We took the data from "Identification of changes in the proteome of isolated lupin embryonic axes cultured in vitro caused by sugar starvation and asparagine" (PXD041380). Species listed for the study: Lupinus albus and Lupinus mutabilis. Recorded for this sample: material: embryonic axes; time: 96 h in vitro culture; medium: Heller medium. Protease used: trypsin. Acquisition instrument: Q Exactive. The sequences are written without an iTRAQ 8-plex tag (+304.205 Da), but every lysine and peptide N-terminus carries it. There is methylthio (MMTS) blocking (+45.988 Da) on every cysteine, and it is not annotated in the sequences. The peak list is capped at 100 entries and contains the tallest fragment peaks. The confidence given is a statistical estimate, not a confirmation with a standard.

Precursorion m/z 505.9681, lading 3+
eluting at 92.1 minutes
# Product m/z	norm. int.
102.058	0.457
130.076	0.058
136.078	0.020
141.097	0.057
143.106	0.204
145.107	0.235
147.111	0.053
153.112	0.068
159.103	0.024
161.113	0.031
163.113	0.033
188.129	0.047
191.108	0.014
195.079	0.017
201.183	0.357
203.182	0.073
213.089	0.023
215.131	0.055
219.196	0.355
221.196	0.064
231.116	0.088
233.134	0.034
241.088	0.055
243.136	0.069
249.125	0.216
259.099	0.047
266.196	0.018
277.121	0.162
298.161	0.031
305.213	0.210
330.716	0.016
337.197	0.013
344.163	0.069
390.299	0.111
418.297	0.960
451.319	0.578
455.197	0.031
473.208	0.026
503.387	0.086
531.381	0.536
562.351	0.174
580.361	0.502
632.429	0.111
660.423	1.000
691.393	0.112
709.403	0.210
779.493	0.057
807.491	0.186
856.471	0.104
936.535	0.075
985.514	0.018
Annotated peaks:
| m/z | ion |
|---|---|
| 451.319 | y1 +K |
| 580.361 | y2 +E |
| 709.403 | y3 +E |
| 856.471 | y4 +F |
| 985.514 | y5 +E |
| 418.297 | b1 +I |
| 531.381 | b2 +L |
| 660.423 | b3 +E |
| 807.491 | b4 +F |
| 936.535 | b5 +E |
| 562.351 | y2-H2O |
| 691.393 | y3-H2O |
| 390.299 | a1 |
| 503.387 | a2 |
| 632.429 | a3 |
| 779.493 | a4 |
| 243.136 | int(LE) |
| 249.125 | int(EF-CO) |
| 277.121 | int(EF) |
| 305.213 | intact tag |
Proposed peptides: {"ILEFEEK": "99%"}
Modified residues: only the fixed ones | Molecular formula: C56[13C]14H114N14[15N]2O20 | Theoretical neutral mass: 1514.8806 Da | Mass error: +1.3 ppm | Matched intensity: 67% | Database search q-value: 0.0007 | From protein: Putative spleen exonuclease (Lalb_Chr01g0009291, A0A6A4R241) | Residues: 416-422 | Neutral mass: 1514.882 Da